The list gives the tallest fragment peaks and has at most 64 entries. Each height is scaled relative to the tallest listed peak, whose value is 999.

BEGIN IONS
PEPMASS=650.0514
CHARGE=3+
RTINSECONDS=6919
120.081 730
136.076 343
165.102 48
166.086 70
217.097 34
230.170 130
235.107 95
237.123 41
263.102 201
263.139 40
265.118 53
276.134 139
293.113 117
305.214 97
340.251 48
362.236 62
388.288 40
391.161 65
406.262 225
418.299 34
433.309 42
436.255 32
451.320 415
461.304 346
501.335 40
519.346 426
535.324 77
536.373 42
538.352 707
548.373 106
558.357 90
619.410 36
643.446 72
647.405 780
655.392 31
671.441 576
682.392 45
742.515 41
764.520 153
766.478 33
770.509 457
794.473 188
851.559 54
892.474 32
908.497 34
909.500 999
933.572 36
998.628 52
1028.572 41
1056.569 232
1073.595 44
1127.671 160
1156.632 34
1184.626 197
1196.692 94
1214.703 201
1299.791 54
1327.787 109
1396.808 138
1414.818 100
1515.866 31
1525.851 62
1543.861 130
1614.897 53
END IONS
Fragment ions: 451.320 is y(1), 538.352 is y(2), 764.520 is y(4), 406.262 is b(1), 519.346 is b(2), 647.405 is b(3), 794.473 is b(4), 909.500 is b(5), 1056.569 is b(6), 1184.626 is b(7), 433.309 is y(1)-H2O, 1525.851 is y(10)-NH3, 501.335 is b(2)-H2O, 892.474 is b(5)-NH3, 619.410 is a(3), 766.478 is a(4), 1028.572 is a(6), 1156.632 is a(7), 235.107 is int. FD-CO, 263.102 is int. FD, 276.134 is int. QF, 391.161 is int. QFD, 120.081 is immonium F, 305.214 is cleaved tag
Likeliest peptide: (tmtpro)-TIQFDFQILSK(tmtpro)
Estimated confidence: 99%
Mods: a TMTpro tag on the N-terminus and a TMTpro tag on K11
Chemical formula: C79[13C]14H148N16[15N]4O24
Precursor mass error: -0.1 ppm
Cleavages seen: 9 of 10
Source protein: Integrin alpha-5 (Itga5, P11688)
Species: Mus musculus
Observed mass: 1947.132 Da
Order taken from the database: none

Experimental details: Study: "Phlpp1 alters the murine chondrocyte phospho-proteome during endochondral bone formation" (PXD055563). The sample originates from Mus musculus. Cell lysis in SDS/TEAB, S-trap trypsin digestion, TMTpro labelling, basic pH fractionation into 12 concatenated fractions; part analysed as total proteome, rest Fe-NTA phosphopeptide enriched; nanoLC C18 120 min gradient, Orbitrap Eclipse DDA. The sample: material: chondrocytes; extract: total protein (unenriched); fraction: 07. Peptides were produced with trypsin as the protease.